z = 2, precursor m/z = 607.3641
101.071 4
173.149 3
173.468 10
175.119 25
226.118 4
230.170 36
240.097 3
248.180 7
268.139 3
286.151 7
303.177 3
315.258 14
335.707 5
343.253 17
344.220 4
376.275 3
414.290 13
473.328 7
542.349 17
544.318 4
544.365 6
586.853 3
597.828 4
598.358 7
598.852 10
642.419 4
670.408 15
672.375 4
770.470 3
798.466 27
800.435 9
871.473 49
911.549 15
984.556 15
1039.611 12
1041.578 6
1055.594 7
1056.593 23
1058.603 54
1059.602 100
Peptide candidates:
1. [+229.1629]-IAQQQLQR	0.99
PTMs: a TMT 6/10/11-plex tag on the N-terminus | Precursor error: -0.4 ppm | Explained intensity: 52% | Cleavages seen: 7 of 7 | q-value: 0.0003 | From protein: Uncharacterized protein (CTHT_0042920, G0SAN6) | Protein positions: 47-54 | Species: Chaetomium thermophilum | Observed mass: 1212.714 Da | Residues the ladder does not order: none
Ion assignments:
101.071 4 immonium Q
173.149 3 unassigned
173.468 10 unassigned
175.119 25 y(1)
226.118 4 unassigned
230.170 36 whole tag
240.097 3 unassigned
248.180 7 unassigned
268.139 3 unassigned
286.151 7 y(2)-NH3
303.177 3 y(2)
315.258 14 a(1)
335.707 5 unassigned
343.253 17 b(1)
344.220 4 unassigned
376.275 3 unassigned
414.290 13 b(2)
473.328 7 unassigned
542.349 17 b(3)
544.318 4 y(4)
544.365 6 unassigned
586.853 3 unassigned
597.828 4 unassigned
598.358 7 parent-H2O++
598.852 10 parent-NH3++
642.419 4 unassigned
670.408 15 b(4)
672.375 4 y(5)
770.470 3 a(5)
798.466 27 b(5)
800.435 9 y(6)
871.473 49 y(7)
911.549 15 b(6)
984.556 15 unassigned
1039.611 12 b(7)
1041.578 6 unassigned
1055.594 7 unassigned
1056.593 23 unassigned
1058.603 54 unassigned
1059.602 100 unassigned

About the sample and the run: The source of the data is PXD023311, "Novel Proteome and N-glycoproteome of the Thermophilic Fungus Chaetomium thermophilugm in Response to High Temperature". Sample species: Thermochaetoides thermophila. Protease: trypsin. Instrument = Q Exactive Plus; fragmentation = HCD.